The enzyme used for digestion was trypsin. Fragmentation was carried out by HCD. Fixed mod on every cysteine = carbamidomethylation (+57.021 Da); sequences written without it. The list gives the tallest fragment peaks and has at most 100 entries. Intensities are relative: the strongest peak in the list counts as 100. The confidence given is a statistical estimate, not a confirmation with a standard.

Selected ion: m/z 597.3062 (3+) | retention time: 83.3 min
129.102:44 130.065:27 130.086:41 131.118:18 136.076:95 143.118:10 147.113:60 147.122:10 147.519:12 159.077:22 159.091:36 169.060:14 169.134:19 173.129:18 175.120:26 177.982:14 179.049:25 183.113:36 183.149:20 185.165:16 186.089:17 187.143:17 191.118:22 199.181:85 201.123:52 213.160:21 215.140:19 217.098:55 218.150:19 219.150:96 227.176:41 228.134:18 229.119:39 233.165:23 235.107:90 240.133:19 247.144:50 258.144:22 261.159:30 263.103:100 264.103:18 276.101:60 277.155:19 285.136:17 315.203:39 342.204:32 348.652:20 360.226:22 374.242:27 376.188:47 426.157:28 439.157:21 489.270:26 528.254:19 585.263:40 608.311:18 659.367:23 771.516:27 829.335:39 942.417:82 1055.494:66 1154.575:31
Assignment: FDLIFVLLDEHDADK
Probability correct: 99%
Mods: none
Chemical formula: C83H124N18O26
Calculated monoisotopic mass: 1788.8934 Da
Precursor error: +1.9 ppm
Matched intensity: 38%
Bonds covered: 9 of 14
Neutral mass: 1788.897 Da
Fragment ions: 129.102 -> y1-H2O; 130.086 -> y1-NH3; 147.113 -> y1; 235.107 -> a2; 263.103 -> b2; 342.204 -> int. DLI; 348.652 -> y6-H2O 2+; 360.226 -> int. IFV; 374.242 -> int. LIF; 376.188 -> b3; 439.157 -> int. HDAD; 489.270 -> b4; 528.254 -> y9 2+; 585.263 -> y5; 829.335 -> y7; 942.417 -> y8; 1055.494 -> y9; 1154.575 -> y10